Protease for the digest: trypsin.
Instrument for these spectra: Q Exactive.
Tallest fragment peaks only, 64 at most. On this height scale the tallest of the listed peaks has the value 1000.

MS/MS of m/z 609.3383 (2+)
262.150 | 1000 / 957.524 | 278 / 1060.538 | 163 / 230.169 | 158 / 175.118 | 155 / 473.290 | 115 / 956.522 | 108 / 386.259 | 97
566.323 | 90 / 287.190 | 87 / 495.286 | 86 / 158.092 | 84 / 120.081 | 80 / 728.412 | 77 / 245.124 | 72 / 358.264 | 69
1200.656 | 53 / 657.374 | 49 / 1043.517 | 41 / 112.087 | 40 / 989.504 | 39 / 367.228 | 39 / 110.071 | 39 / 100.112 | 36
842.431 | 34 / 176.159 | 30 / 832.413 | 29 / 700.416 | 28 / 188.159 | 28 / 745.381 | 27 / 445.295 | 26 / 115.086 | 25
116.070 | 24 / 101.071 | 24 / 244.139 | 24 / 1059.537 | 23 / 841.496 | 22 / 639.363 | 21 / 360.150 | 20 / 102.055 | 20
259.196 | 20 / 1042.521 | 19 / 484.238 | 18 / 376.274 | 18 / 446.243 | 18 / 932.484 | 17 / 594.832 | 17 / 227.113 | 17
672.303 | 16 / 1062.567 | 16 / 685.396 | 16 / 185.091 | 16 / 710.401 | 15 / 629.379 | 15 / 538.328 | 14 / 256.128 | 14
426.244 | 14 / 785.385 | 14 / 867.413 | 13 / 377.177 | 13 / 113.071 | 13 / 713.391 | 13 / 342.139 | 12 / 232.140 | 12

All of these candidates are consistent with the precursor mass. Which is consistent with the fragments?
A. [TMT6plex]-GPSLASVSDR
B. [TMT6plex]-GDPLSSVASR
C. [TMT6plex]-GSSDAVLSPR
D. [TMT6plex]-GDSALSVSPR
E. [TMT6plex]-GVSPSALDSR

E

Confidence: 99%
Peak identities:
m/z 262.150: y2
m/z 230.169: cleaved tag
m/z 175.118: y1
m/z 473.290: b3
m/z 956.522: b8
m/z 386.259: b2
m/z 287.190: b1
m/z 158.092: y1-NH3
m/z 728.412: b6
m/z 245.124: y2-NH3
m/z 358.264: a2
m/z 657.374: b5
m/z 112.087: imm R-NH3
m/z 832.413: y8
m/z 700.416: a6
m/z 745.381: y7
m/z 445.295: a3
m/z 244.139: y2-H2O
m/z 841.496: b7
m/z 639.363: b5-H2O
m/z 360.150: y3-NH3
m/z 259.196: a1
m/z 484.238: internal PSALD
m/z 185.091: internal SP
m/z 710.401: b6-H2O
m/z 629.379: a5
m/z 256.128: internal PSA
m/z 377.177: y3